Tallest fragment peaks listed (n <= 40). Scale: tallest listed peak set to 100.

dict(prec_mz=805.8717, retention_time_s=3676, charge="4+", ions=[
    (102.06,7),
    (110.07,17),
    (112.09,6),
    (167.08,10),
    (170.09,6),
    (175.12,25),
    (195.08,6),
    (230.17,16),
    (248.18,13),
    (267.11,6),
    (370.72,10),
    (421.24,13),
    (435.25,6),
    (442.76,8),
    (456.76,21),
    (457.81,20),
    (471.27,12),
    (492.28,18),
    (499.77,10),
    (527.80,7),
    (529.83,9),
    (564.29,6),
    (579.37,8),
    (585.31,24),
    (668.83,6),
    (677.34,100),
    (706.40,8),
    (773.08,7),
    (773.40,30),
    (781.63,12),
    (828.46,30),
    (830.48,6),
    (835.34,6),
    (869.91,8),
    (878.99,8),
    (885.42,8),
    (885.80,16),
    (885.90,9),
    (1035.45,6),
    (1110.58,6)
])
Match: [TMT6plex]-RGPAETAAADS[Phospho]EADTDPEEERIEAGPAR
Match confidence: 0.65
Close rivals: [TMT6plex]-RGPAETAAADSEADT[Phospho]DPEEERIEAGPAR, probability 0.25
Too few site-determining ions to place the modification firmly.
Protein: F-box only protein 31 (Fbxo31, Q3TQF0)
Residues: 23-50
Precursor neutral mass: 3219.458 Da
Peaks accounted for (best match):
- 102.06: E immonium
- 112.09: R-17 immonium
- 175.12: y1
- 230.17: cleaved tag
- 370.72: b5(2+)
- 421.24: b6(2+)
- 435.25: y8(2+)
- 456.76: b7(2+)
- 471.27: y5
- 492.28: b8(2+)
- 499.77: y9(2+)
- 527.80: b9(2+)
- 564.29: y10(2+)
- 585.31: b10(2+)
- 668.83: y12-17(2+)
- 677.34: y12(2+)
- 869.91: y16-17(2+)
- 885.42: b16-98(2+)

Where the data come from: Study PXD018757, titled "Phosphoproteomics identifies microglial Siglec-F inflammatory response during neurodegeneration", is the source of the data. The sample was taken from Mus musculus. The sample: method: TMT labelled, phosphopeptide enrichment, LC-MS/MS. Protein digestion was performed with trypsin. These are HCD spectra.